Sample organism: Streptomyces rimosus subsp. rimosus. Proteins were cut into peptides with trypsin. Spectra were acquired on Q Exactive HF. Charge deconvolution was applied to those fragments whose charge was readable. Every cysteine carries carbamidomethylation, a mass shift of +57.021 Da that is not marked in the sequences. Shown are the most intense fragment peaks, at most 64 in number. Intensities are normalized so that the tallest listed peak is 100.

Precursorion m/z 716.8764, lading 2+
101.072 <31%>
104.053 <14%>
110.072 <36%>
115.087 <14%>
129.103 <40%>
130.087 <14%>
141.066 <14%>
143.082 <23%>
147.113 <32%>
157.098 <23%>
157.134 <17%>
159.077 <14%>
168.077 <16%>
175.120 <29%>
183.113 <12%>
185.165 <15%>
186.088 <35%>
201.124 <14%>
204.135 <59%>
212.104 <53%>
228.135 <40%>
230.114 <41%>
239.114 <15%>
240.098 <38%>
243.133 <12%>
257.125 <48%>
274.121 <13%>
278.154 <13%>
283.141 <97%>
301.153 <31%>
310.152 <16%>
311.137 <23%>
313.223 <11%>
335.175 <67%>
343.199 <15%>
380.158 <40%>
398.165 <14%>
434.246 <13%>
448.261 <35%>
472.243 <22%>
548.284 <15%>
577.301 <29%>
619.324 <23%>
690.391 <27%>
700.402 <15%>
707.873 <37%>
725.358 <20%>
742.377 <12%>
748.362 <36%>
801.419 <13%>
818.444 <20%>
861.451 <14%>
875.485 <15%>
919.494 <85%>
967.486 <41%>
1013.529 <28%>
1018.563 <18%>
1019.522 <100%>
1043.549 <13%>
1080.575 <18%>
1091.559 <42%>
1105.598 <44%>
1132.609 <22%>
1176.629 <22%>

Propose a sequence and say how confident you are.
  AASAIGTLEANGVMK | near certain, 99%

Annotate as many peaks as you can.
immonium M 104.053
a2 115.087
y1-18 129.103
y1-17 130.087
b2 143.082
y1 147.113
b3-18 212.104
b3 230.114
y2 278.154
b4-18 283.141
b4 301.153
internal ASAI 343.199
y4 434.246
y5 548.284
y6 619.324
prec-18^2 707.873
y7 748.362
y8 861.451
y10 1019.522
y11 1132.609
Further peaks fit a co-eluting peptide: QGAASVTQLEIMGK/2 at m/z 716.88, with b2 186.088, y2 204.135, b3 257.125, y3 335.175, y4 448.261, y5 577.301, y6 690.391, y7 818.444, y8 919.494, y9 1018.563, y10 1105.598, y11 1176.629